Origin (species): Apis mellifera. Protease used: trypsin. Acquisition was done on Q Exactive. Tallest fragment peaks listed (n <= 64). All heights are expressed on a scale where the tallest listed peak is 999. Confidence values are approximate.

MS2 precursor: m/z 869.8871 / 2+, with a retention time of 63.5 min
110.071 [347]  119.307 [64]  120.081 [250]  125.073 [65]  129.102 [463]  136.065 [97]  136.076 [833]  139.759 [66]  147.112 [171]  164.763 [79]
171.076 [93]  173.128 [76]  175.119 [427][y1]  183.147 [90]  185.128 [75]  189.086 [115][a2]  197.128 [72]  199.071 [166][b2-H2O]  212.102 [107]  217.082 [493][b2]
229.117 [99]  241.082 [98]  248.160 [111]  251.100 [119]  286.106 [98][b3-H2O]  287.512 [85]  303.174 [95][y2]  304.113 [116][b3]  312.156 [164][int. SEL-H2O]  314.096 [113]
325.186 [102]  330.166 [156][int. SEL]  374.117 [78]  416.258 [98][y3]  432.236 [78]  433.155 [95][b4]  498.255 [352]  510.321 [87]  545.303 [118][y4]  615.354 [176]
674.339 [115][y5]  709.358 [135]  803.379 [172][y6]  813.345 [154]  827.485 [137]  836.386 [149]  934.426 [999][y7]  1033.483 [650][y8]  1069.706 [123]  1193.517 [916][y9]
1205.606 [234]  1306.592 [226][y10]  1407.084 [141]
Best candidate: SESELC[Carbamidomethyl]VMEEEIQR (0.99)
Mods: carbamidomethylation on C6
Calculated mass: 1737.7550 Da
Explained intensity: 49%
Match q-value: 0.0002
Source protein: histone acetyltransferase (LOC724159, A0A7M7MTF4)
Organism: Apis mellifera